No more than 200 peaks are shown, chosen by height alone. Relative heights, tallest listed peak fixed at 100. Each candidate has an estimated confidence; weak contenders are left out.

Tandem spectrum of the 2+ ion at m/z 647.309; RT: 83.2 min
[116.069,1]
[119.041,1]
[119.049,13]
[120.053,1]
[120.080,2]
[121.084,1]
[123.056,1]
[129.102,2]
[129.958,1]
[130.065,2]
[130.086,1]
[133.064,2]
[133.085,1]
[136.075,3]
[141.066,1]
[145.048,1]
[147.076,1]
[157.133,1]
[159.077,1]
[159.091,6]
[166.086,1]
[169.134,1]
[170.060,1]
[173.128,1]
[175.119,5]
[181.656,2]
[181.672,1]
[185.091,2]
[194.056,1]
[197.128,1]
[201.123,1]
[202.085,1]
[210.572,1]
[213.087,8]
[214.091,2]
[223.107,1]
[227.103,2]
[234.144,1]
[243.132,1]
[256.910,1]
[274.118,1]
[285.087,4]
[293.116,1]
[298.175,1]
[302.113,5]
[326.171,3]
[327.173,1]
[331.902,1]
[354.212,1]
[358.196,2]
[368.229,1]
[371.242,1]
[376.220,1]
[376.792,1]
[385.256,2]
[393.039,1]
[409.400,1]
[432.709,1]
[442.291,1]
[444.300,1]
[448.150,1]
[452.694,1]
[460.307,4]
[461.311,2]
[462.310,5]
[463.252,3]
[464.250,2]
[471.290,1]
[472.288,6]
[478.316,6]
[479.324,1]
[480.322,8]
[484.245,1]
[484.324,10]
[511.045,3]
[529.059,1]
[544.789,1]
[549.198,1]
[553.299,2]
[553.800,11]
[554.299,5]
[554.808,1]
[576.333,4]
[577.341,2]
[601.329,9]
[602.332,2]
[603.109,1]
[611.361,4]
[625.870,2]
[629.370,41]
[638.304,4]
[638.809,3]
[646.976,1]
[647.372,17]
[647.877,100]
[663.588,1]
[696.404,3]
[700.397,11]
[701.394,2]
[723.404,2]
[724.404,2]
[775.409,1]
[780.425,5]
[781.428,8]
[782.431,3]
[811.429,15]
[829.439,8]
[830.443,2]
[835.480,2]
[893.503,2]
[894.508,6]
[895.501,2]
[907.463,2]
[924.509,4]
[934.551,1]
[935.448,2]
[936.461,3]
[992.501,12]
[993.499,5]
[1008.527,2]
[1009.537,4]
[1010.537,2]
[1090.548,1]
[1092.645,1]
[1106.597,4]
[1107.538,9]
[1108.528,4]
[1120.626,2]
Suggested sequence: WDYEVESPLR 0.99
Modified residues: none
Formula: C59H84N14O19
Calculated mass: 1292.6037 Da
Share of listed intensity explained: 22%
Backbone bonds with an ion: 8 of 9
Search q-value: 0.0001
From protein: Pup deamidase/depupylase (dop, P9WNU9)
Location: 48-57
Measured neutral mass: 1292.603 Da
Order not shown by the fragments: P8-L9
Peaks accounted for: 175.12 y(1) | 385.26 y(3) | 472.29 y(4) | 601.33 y(5) | 700.40 y(6) | 829.44 y(7) | 992.50 y(8) | 1107.54 y(9) | 302.11 b(2) | 368.23 y(3)-NH3 | 811.43 y(7)-H2O | 274.12 a(2) | 638.30 prec-H2O++ | 298.18 internal SPL | 136.08 imm Y | 159.09 imm W | 602.33 y(5) 13C | 638.81 prec-H2O++ 13C | 830.44 y(7) 13C | 993.50 y(8) 13C
Likely co-fragmented peptide: GEPDLGFISAASK/2 at m/z 646.33, with 234.14 y(2) | 376.22 y(4) | 463.25 y(5) | 576.33 y(6) | 723.40 y(7) | 780.43 y(8) | 893.50 y(9)

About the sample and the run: The sample was obtained from Mycobacterium tuberculosis H37Rv. Digestion protease: trypsin. The mass spectrometer used for acquisition was Orbitrap Eclipse.